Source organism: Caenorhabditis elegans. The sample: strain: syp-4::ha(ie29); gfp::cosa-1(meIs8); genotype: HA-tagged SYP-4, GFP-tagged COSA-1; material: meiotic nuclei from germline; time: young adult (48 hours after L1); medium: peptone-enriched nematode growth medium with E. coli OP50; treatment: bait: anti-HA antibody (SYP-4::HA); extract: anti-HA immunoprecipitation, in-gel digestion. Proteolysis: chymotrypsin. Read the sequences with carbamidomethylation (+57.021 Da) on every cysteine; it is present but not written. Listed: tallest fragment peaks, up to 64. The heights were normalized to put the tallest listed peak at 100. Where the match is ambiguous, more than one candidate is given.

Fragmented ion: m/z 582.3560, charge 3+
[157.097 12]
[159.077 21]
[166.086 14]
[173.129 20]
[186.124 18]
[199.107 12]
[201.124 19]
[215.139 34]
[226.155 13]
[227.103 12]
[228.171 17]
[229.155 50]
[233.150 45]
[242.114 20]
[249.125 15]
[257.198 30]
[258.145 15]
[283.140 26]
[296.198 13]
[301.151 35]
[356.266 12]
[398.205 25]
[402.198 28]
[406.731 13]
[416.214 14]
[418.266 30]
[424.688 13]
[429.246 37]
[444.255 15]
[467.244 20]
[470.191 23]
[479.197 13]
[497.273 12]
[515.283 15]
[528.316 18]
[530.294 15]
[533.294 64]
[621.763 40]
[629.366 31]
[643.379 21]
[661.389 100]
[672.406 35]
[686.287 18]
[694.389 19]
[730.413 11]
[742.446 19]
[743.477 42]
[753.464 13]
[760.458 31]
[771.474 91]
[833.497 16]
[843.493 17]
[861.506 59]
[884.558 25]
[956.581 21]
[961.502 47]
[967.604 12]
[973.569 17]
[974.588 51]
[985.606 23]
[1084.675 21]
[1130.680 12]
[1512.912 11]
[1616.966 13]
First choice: KKVGTTGVITVKDGKTL
Assignment confidence: 99%
Formula: C77H141N21O24 | Calculated mass: 1744.0458 Da | Precursor mass error: +0.2 ppm | Explained intensity: 65% | Bond coverage: 12 of 16 | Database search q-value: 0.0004 | Organism: Caenorhabditis elegans | Termini: one end was not made by the enzyme
Fragment assignments: 157.097 (internal VG), 159.077 (internal GT), 186.124 (internal GK), 201.124 (y4-NH3(2+)), 215.139 (y2-H2O), 228.171 (internal KV), 233.150 (y2), 257.198 (b2), 258.145 (y5-H2O(2+)), 301.151 (internal KDG), 356.266 (b3), 402.198 (internal DGKT), 418.266 (y4), 429.246 (internal KDGK), 515.283 (y5-H2O), 533.294 (y5), 643.379 (y6-H2O), 661.389 (y6), 672.406 (b7), 742.446 (y7-H2O), 743.477 (a8), 753.464 (b8-H2O), 760.458 (y7), 771.474 (b8), 843.493 (y8-H2O), 861.506 (y8), 884.558 (b9), 956.581 (y9-H2O), 967.604 (b10-H2O), 974.588 (y9), 985.606 (b10), 1084.675 (b11), 1130.680 (y11), 1512.912 (b15), 1616.966 (y16)